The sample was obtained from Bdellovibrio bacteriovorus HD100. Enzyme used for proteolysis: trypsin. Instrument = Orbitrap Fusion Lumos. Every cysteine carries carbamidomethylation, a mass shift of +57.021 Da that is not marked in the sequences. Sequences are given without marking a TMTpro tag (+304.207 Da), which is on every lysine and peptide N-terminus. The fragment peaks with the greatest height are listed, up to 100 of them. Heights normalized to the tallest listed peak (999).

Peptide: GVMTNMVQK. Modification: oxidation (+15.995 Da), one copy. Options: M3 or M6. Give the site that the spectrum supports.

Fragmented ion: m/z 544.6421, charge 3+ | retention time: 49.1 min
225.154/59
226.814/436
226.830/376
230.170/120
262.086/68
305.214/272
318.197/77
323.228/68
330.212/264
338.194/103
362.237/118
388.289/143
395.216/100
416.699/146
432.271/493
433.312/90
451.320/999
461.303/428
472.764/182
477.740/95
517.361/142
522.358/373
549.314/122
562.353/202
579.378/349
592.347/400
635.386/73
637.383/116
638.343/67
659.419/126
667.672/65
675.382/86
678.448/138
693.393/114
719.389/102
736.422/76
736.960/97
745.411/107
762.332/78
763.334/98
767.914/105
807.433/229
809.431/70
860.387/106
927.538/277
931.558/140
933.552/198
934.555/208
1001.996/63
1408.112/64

The answer is M6, corresponding to GVMTNM[Oxidation]VQK. For b3 at 592.347, b4 at 693.393 and b5 at 807.433, M6 gives a match and placement on M3 gives none.

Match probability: 0.99
Annotated peaks:
mz,ion
305.214,tag ion
362.237,b1
433.312,a2
451.320,y1
461.303,b2
562.353,y2-NH3
579.378,y2
592.347,b3
675.382,b4-H2O
678.448,y3
693.393,b4
807.433,b5